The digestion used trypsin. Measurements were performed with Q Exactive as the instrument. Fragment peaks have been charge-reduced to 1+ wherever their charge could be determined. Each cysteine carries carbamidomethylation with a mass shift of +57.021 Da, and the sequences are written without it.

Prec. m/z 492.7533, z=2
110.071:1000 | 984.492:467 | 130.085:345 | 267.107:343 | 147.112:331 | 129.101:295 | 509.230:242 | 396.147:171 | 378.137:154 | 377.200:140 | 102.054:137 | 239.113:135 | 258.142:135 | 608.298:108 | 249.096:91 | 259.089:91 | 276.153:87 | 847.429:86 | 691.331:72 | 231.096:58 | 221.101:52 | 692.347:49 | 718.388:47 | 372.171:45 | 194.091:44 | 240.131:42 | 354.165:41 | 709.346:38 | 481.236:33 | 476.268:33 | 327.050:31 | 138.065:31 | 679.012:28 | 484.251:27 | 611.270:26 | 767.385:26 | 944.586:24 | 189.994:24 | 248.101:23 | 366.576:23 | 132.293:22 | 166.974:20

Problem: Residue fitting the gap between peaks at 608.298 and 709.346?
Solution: The spacing comes out at 101.048. That corresponds to threonine (T), residue mass 101.048.

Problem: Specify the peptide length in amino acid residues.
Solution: Peptide length = 8 residues.

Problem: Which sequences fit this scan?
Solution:
#1 HEELVTEK 99%

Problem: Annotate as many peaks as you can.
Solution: {"102.054": "E immonium", "110.071": "H immonium", "129.101": "y1-H2O", "130.085": "y1-NH3", "147.112": "y1", "231.096": "internal TE", "239.113": "a2", "249.096": "b2-H2O", "258.142": "y2-H2O", "259.089": "internal EE", "267.107": "b2", "276.153": "y2", "354.165": "internal EEL-H2O", "372.171": "internal EEL", "377.200": "y3", "378.137": "b3-H2O", "396.147": "b3", "476.268": "y4", "481.236": "a4", "509.230": "b4", "608.298": "b5", "691.331": "b6-H2O", "709.346": "b6", "718.388": "y6", "847.429": "y7", "984.492": "precursor"}